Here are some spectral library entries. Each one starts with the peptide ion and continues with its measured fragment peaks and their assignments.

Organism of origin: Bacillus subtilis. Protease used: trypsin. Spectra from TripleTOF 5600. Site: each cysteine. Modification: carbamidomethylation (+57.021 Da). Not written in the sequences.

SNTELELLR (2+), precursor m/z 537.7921
m/z 84.038 (I 11)
m/z 84.079 (I 8)
m/z 86.090 (I 30)
m/z 102.048 (I 12)
m/z 115.043 (I 21)
m/z 136.068 (I 9)
m/z 156.107 (I 12)
m/z 157.052 (I 18)
m/z 157.094 (I 9)
m/z 158.085 (I 10)
m/z 167.040 (I 9)
m/z 175.109 (I 77)
m/z 185.040 (I 11)
m/z 185.097 (I 8)
m/z 195.071 (I 8)
m/z 197.128 (I 12)
m/z 199.173 (I 18)
m/z 202.077 (I 71)
m/z 203.105 (I 10)
m/z 213.083 (I 19)
m/z 215.133 (I 37)
m/z 225.108 (I 15)
m/z 231.089 (I 29)
m/z 240.096 (I 21)
m/z 242.077 (I 10)
m/z 243.128 (I 49)
m/z 268.087 (I 26)
m/z 271.168 (I 31)
m/z 285.109 (I 18)
m/z 286.090 (I 12)
m/z 288.197 (I 31)
m/z 298.182 (I 6)
m/z 325.108 (I 10)
m/z 326.172 (I 13) int TEL-H2O
m/z 338.203 (I 6)
m/z 343.119 (I 12)
m/z 344.179 (I 18) int TEL
m/z 351.128 (I 7)
m/z 356.207 (I 15)
m/z 356.231 (I 7)
m/z 369.129 (I 16)
m/z 372.169 (I 19)
m/z 384.256 (I 13) y3-NH3
m/z 387.158 (I 9)
m/z 397.130 (I 13)
m/z 401.277 (I 52)
m/z 401.307 (I 9)
m/z 415.150 (I 8) b4-NH3
m/z 453.326 (I 8)
m/z 455.215 (I 7)
m/z 512.309 (I 16) y4-H2O
m/z 530.327 (I 83) y4
m/z 643.410 (I 100) y5
m/z 643.433 (I 30)
m/z 643.460 (I 12)
m/z 653.391 (I 6)
m/z 754.455 (I 31) y6-H2O
m/z 772.437 (I 19)
m/z 772.470 (I 66) y6
m/z 798.452 (I 7)
m/z 829.484 (I 8)
m/z 873.494 (I 33) y7
m/z 873.515 (I 34)
m/z 873.544 (I 25)
Confidence in the match: confident

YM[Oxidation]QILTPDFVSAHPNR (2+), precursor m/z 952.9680
m/z 136.062 (I 27)
m/z 136.076 (I 28) imm. Y
m/z 147.112 (I 8)
m/z 159.077 (I 6) int SA
m/z 175.119 (I 26) y1
m/z 197.128 (I 9)
m/z 214.154 (I 9)
m/z 218.150 (I 6)
m/z 219.112 (I 6)
m/z 224.139 (I 6)
m/z 230.081 (I 59)
m/z 270.108 (I 10)
m/z 271.091 (I 7)
m/z 276.100 (I 10) int M[Oxidation]Q
m/z 311.105 (I 48) b2
m/z 375.164 (I 13) b3-CH4SO
m/z 386.214 (I 34) y3
m/z 389.187 (I 10) int M[Oxidation]QI
m/z 426.168 (I 7)
m/z 439.163 (I 54) b3
m/z 507.220 (I 9)
m/z 524.254 (I 11) a4
m/z 552.244 (I 8) b4
m/z 681.338 (I 9) y6
m/z 927.479 (I 48) y8
m/z 1139.562 (I 100) y10
m/z 1196.580 (I 13)
m/z 1240.606 (I 35) y11
m/z 1309.670 (I 10)
m/z 1353.684 (I 33) y12
m/z 1371.730 (I 10)
m/z 1466.779 (I 10) y13
Confidence in the match: confident